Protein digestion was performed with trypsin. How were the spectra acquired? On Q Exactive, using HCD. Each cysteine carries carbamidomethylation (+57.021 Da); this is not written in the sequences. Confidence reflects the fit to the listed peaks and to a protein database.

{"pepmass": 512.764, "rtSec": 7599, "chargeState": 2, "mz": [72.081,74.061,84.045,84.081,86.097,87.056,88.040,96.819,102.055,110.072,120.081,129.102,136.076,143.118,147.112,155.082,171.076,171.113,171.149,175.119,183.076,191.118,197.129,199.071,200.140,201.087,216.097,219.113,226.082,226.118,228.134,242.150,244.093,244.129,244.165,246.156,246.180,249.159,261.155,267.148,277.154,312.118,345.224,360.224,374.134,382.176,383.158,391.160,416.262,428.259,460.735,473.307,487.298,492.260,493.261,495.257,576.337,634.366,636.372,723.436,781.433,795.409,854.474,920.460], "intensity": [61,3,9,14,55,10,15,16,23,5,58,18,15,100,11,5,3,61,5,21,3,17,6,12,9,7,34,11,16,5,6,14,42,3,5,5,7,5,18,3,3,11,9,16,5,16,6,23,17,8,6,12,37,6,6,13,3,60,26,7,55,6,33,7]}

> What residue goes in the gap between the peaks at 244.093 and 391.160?
They sit 147.067 apart, and that matches phenylalanine (F) (residue mass 147.068).

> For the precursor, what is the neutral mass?
1023.513 Da. Working: subtract the proton mass 1.00728 from the m/z, then multiply by 2.

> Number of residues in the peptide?
It has 9 residues.

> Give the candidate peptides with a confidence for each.
NEFFAAVAR 99%

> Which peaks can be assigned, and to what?
175.119 -> y1 +R | 246.156 -> y2 +A | 345.224 -> y3 +V | 416.262 -> y4 +A | 487.298 -> y5 +A | 634.366 -> y6 +F | 781.433 -> y7 +F | 244.093 -> b2 +NE | 391.160 -> b3 +F | 226.082 -> b2-H2O | 374.134 -> b3-NH3 | 87.056 -> a1 | 216.097 -> a2 | 143.118 -> internal-AV-CO | 171.113 -> internal-AV | 191.118 -> internal-FA-CO | 219.113 -> internal-FA | 242.150 -> internal-AAV | 72.081 -> immonium V | 84.045 -> immonium E-H2O | 102.055 -> immonium E | 120.081 -> immonium F

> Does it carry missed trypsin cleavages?
None were missed.

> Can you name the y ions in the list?
y1, y2, y3, y4, y5, y6 and y7.

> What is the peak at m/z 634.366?
The peak at m/z 634.366 is y6: the last 6 residues (FAAVAR), charge 1+.